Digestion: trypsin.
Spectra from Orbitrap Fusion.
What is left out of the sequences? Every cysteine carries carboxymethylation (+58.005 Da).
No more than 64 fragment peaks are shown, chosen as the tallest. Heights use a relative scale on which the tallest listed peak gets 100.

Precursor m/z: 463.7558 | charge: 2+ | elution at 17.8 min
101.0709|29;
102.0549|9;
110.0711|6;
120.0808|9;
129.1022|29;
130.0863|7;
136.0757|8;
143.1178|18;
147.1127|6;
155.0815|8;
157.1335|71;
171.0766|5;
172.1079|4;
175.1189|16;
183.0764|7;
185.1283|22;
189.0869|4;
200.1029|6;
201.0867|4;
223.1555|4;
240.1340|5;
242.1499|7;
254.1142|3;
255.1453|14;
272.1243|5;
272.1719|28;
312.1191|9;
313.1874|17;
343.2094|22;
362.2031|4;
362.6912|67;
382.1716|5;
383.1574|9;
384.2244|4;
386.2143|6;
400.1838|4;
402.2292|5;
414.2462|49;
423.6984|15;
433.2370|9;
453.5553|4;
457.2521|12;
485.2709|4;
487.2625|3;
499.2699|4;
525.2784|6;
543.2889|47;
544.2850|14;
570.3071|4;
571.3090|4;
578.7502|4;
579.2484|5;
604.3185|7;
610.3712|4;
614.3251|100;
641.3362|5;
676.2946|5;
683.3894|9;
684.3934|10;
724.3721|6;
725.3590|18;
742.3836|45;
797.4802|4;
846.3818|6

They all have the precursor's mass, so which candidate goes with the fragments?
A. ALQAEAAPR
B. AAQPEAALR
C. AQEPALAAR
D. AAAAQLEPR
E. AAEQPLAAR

A.

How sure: 0.99
Fragment annotation: immonium Q = 101.0709, immonium E = 102.0549, a_2 = 157.1335, internal QA-CO = 172.1079, y_1 = 175.1189, internal AE-H2O = 183.0764, b_2 = 185.1283, internal QA = 200.1029, internal AE = 201.0867, internal AAP = 240.1340, internal LQ = 242.1499, internal AEA-H2O = 254.1142, y_2-NH3 = 255.1453, internal AEA = 272.1243, y_2 = 272.1719, b_3 = 313.1874, y_3 = 343.2094, y_7-H2O^2 = 362.6912, b_4 = 384.2244, internal QAEA = 400.1838, y_4 = 414.2462, y_5-H2O = 525.2784, y_5 = 543.2889, y_6 = 614.3251, y_7-H2O = 724.3721, y_7-NH3 = 725.3590, y_7 = 742.3836